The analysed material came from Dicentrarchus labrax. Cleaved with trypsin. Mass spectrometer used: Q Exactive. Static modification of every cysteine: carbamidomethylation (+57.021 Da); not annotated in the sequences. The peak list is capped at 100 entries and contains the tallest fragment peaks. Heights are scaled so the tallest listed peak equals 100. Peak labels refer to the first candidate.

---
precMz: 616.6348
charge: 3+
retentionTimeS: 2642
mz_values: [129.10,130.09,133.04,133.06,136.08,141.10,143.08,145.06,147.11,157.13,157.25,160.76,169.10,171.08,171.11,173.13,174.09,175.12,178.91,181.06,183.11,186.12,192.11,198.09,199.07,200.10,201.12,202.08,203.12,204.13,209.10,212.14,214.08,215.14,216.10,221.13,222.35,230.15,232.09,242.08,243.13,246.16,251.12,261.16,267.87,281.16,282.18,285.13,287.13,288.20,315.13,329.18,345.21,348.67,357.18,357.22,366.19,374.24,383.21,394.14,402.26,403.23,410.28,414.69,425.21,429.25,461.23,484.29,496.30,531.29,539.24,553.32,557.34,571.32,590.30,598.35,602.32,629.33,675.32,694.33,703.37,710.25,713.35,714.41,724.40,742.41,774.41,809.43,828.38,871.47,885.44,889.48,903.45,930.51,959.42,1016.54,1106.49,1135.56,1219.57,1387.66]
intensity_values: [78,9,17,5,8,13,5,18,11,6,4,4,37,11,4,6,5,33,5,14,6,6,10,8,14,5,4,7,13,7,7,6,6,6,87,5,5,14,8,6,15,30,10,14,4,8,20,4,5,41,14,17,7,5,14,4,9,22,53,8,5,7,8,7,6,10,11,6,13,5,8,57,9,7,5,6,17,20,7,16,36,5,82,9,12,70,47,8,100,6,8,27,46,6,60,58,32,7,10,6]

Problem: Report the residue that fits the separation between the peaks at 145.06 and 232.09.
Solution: The gap comes to 87.03. The residue that fits is serine (S), residue mass 87.03.

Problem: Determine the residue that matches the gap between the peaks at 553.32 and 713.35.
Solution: The two peaks differ by 160.03; this matches cysteine (C) with carbamidomethylation, residue mass 160.03.

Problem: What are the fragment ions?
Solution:
175.12  y1
246.16  y2
383.21  y3
192.11  y3^2+
496.30  y4
553.32  y5
713.35  y6
357.18  y6^2+
828.38  y7
414.69  y7^2+
959.42  y8
1106.49  y9
1219.57  y10
1387.66  y12
694.33  y12^2+
145.06  b2
232.09  b3
461.23  b5
629.33  b7
742.41  b8
889.48  b9
366.19  y3-NH3
348.67  y6-NH3^2+
214.08  b3-H2O
315.13  b4-H2O
724.40  b8-H2O
871.47  b9-H2O
714.41  a8
141.10  PA-CO internal
169.10  PA internal
171.11  GI internal
209.10  HA internal
212.14  TK-H2O internal
230.15  TK internal
282.18  PAI internal
394.14  FMD internal
410.28  KPAI internal
429.25  PAIF internal
675.32  PAIFMD internal
133.04  C(cam) immonium

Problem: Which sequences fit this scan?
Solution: {"SGSTKPAIFMDCGIHAR": "secure, 99%"}